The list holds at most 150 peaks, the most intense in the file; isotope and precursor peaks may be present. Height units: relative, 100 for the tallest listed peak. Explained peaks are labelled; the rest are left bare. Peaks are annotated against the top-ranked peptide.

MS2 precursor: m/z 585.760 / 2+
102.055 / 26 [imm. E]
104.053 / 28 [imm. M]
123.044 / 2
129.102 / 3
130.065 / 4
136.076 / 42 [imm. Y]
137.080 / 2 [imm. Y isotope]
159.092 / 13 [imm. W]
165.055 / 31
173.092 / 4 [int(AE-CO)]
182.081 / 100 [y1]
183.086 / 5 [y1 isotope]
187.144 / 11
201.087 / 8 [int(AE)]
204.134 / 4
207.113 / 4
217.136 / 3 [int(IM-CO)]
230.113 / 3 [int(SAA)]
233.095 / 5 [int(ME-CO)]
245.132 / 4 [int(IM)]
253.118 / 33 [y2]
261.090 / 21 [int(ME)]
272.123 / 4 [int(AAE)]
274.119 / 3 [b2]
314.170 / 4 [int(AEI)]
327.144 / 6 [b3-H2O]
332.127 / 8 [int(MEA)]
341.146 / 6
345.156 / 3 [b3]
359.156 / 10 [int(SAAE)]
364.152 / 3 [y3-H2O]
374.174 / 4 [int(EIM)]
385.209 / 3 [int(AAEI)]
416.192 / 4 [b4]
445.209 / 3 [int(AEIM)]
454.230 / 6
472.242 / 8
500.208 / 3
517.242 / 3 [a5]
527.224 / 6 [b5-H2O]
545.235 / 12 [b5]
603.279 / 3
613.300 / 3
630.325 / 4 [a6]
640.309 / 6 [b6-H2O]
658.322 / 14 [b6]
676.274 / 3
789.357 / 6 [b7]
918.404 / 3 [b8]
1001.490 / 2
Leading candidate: WSAAEIMEAY
Conf.: 99%
Calculated mass: 1169.5063 Da | Share of listed intensity explained: 81% | Bond coverage: 8 of 9 | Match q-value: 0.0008 | Protein's organism: Mus musculus | Residues the ladder does not order: W1-S2

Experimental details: Species sampled: Mus musculus. Recorded for this sample: material: brain. The peptides result from digestion with trypsin. The instrument in this experiment was Q Exactive.